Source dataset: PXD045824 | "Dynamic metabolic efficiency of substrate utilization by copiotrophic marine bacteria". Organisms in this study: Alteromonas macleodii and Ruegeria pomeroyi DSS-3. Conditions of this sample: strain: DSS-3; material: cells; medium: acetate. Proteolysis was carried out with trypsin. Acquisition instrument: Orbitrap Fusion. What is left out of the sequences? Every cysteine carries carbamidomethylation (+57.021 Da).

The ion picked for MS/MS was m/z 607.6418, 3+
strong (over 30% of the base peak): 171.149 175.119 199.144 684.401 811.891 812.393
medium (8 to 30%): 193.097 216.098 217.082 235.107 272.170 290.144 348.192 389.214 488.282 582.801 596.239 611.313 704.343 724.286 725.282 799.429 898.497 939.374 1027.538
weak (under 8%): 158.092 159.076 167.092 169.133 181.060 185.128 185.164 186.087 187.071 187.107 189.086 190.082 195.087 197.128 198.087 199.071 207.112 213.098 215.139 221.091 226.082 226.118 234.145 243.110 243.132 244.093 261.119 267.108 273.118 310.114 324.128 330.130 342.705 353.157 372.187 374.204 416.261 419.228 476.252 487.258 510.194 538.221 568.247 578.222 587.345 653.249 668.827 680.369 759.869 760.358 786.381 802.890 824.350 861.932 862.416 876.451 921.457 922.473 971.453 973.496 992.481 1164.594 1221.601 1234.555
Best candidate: VVSQADGHEVDPVVVDR
Confidence: 0.99
Close rivals: -
Mods: none; Elemental formula: C77H125N23O28; Theoretical neutral mass: 1819.9064 Da; Backbone bonds with an ion: 14 of 16; Protein match: Transcriptional regulator, putative (SPO3645, Q5LMB8); Location: 114-130; Taxon: Ruegeria pomeroyi; Observed mass: 1819.904 Da; Residues the ladder does not order: S3-Q4
Peak identities: 158.092 y1-NH3; 159.076 int(AD-CO); 167.092 int(GH-CO); 169.133 int(PV-CO); 171.149 a2; 175.119 y1; 187.071 int(AD); 187.107 int(VS); 195.087 int(GH); 197.128 int(PV); 198.087 int(SQ-H2O); 199.144 b2; 216.098 int(SQ); 244.093 int(ADG); 267.108 int(HE); 273.118 y2-NH3; 290.144 y2; 310.114 int(DGH); 324.128 int(GHE); 342.705 y6++; 372.187 y3-NH3; 389.214 y3; 488.282 y4; 582.801 y10++; 587.345 y5; 611.313 y11++; 668.827 y12++; 684.401 y6; 704.343 y13++; 759.869 y14-NH3++; 799.429 y7; 802.890 y15-H2O++; 811.891 y15++; 812.393 y15++ M+1; 898.497 y8; 1027.538 y9; 1164.594 y10; 1234.555 b12